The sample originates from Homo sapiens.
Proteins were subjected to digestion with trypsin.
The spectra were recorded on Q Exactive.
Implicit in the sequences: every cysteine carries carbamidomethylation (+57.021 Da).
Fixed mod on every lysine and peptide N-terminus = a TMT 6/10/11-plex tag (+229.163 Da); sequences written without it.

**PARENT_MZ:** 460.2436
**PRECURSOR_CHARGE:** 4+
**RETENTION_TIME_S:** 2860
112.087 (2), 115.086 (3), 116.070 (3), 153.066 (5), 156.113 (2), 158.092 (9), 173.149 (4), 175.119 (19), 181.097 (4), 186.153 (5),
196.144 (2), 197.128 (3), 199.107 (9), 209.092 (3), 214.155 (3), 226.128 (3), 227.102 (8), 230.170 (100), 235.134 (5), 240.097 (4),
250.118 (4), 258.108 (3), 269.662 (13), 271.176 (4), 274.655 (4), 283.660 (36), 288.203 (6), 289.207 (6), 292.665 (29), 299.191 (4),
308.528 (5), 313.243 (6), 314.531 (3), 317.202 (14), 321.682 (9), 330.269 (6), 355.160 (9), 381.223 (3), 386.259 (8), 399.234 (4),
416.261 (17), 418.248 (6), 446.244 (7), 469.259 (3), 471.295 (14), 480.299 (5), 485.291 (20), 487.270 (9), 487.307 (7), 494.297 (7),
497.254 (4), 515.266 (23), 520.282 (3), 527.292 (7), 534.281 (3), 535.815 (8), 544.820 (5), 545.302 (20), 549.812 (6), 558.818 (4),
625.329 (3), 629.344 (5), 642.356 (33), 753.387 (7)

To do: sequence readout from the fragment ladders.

Precursor m/z 460.2436, charge 4+, neutral mass 1836.945 Da.

y series read C-terminus first; origin at water plus a proton (19.018):
y1 175.119: +156.101 = R
y2 288.203: +113.084 = L/I
y3 416.261: +128.058 = Q
y4 545.302: +129.041 = E
y5 642.356: +97.054 = P
Step from the last y ion to MH+: 1195.60 = a gap of unknown composition

Reading the b ions from the N-terminus, with a proton (1.007) as the start:
b1 317.202: +316.195 = S with the terminal +229.16
b2 446.244: +129.042 = E

Across the two ladders, b 446.244 to the complement of y 642.356: 750.36 = a gap of unknown composition

That gives SE<750.36>PEQLR; these steps do not settle the rest. Any L could be I.

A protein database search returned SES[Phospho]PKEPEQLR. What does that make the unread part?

750.36 = S[Phospho]PK[TMT6plex]E (calculated 750.352)
The whole peptide comes to 1836.939 Da, against 1836.945 measured.

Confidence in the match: 99%
Fragment ions: y1 = 175.12 | y2 = 288.20 | y3 = 416.26 | y4 = 545.30 | y5 = 642.36 | y5^2+ = 321.68 | b1 = 317.20 | b2 = 446.24 | b5^2+ = 534.28 | y1-NH3 = 158.09 | y2-NH3 = 271.18 | y3-NH3 = 399.23 | y4-H2O = 527.29 | y5-NH3 = 625.33 | y6-H2O = 753.39 | b3-H3PO4 = 515.27 | b5-H3PO4^2+ = 485.29 | b6-H3PO4^2+ = 549.81 | a1 = 289.21 | a2 = 418.25 | int. PEQ = 355.16 | immonium R-NH3 = 112.09 | whole tag = 230.17